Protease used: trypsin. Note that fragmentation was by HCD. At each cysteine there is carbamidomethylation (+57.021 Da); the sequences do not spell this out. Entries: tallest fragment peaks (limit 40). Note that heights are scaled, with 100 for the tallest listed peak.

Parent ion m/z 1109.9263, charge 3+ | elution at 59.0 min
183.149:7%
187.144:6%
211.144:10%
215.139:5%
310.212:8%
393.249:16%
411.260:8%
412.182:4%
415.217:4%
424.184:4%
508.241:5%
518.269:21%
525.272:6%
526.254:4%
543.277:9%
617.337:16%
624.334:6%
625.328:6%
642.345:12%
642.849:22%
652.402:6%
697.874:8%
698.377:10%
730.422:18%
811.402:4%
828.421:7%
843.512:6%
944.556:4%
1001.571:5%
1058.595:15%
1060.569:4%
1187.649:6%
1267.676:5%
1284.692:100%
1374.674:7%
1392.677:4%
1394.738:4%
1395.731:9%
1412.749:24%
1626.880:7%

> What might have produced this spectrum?
QVDSIVWTFNTTPLVTIQPEGGTIIVTQNR
Posterior probability: 99%
Lower-ranked matches: none found

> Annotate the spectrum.
518.269 y4+; 617.337 y5+; 730.422 y6+; 843.512 y7+; 944.556 y8+; 1001.571 y9+; 1058.595 y10+; 1187.649 y11+; 1284.692 y12+; 642.849 y12++; 1412.749 y13+; 1626.880 y15+; 543.277 b5+; 642.345 b6+; 828.421 b7+; 1392.677 b12+; 1394.738 y13-H2O+; 1395.731 y13-NH3+; 697.874 y13-H2O++; 412.182 b4-H2O+; 525.272 b5-H2O+; 526.254 b5-NH3+; 624.334 b6-H2O+; 811.402 b7-NH3+; 1374.674 b12-H2O+; 183.149 PL-CO internal; 187.144 TI-CO internal; 211.144 PL internal; 215.139 TI internal; 310.212 PLV internal; 411.260 TPLV internal; 415.217 VDSI internal; 652.402 PLVTIQ internal; 698.377 y13-H2O++ isotope

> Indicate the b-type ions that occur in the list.
b5, b6, b7 and b12.

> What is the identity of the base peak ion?
m/z 1284.692 represents y12+, namely the last 12 residues (PEGGTIIVTQNR), charge 1+.